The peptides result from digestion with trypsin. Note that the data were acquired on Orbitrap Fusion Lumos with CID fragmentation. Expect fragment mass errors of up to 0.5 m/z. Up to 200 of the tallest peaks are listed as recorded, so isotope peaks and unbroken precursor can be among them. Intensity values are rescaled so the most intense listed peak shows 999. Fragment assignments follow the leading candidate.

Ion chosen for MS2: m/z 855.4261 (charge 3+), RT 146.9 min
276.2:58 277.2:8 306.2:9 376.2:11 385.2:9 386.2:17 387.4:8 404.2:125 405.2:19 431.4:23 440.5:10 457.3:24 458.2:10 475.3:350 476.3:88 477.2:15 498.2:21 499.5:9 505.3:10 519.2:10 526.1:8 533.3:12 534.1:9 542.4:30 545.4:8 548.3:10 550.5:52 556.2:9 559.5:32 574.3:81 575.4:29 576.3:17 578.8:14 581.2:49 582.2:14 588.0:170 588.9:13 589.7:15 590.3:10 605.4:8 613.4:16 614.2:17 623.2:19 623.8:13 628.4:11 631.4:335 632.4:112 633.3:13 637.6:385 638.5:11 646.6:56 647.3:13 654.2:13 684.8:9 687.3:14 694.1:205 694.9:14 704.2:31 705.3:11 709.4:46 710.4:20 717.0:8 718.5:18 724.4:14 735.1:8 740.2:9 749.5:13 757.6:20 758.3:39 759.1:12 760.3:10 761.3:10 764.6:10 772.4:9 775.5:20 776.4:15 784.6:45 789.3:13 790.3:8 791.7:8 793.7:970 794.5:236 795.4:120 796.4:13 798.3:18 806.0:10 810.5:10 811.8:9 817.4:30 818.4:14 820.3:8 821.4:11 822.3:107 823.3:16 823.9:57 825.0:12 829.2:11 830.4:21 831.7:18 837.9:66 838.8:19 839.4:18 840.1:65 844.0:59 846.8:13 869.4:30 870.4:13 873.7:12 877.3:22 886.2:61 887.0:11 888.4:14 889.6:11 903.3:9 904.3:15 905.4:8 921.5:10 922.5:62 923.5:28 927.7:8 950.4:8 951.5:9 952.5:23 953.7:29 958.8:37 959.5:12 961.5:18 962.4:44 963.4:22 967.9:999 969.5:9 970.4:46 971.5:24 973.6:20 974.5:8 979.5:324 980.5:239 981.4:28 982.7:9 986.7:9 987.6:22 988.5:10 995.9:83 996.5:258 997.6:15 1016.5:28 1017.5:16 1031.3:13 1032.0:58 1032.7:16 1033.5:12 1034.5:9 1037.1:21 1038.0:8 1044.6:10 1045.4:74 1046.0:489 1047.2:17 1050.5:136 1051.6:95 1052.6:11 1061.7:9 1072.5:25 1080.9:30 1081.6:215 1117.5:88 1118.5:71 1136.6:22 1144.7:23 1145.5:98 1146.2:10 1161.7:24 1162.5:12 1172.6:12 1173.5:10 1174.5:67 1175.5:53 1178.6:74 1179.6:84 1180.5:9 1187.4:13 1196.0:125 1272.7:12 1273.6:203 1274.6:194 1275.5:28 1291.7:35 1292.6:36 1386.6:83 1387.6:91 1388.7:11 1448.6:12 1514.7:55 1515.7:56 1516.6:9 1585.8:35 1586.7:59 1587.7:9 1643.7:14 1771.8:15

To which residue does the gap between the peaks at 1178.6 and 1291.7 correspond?
The residue mass of leucine or isoleucine (L/I) is 113.1, which matches the gap of 113.1.

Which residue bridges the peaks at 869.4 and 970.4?
The gap comes to 101.0. The residue that fits is threonine (T), residue mass 101.0.

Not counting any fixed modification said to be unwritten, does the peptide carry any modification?
Yes. To report: a TMT 6/10/11-plex tag on the N-terminus and carbamidomethylation on C5.

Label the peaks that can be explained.
276.2	y2
404.2	y3
475.3	y4
574.3	y5
631.4	y6
794.5	y7
922.5	y8
979.5	y9
1050.5	y10
1178.6	y11
1291.7	y12
709.4	b4
869.4	b5
970.4	b6
1117.5	b7
1174.5	b8
588.0	b8²⁺
1273.6	b9
1386.6	b10
694.1	b10²⁺
1514.7	b11
1585.8	b12
793.7	b12²⁺
822.3	b13²⁺
886.2	b14²⁺
967.9	b15²⁺
995.9	b16²⁺
1145.5	b19²⁺
1196.0	b20²⁺
457.3	y4-H2O
962.4	y9-NH3
637.6	y12-H2O²⁺ or b9²⁺
405.2	y3+i
458.2	y4-H2O+i
476.3	y4+i
575.4	y5+i
632.4	y6+i
710.4	b4+i
795.4	y7+i
870.4	b5+i
923.5	y8+i
963.4	y9-NH3+i
971.5	b6+i
980.5	y9+i
1051.6	y10+i
1118.5	b7+i
1175.5	b8+i
1274.6	b9+i
1515.7	b11+i

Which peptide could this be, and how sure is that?
[+229.1629]-MGYQC[+57.0215]TFGVLQAGQYGVAQTR
Conf.: 99%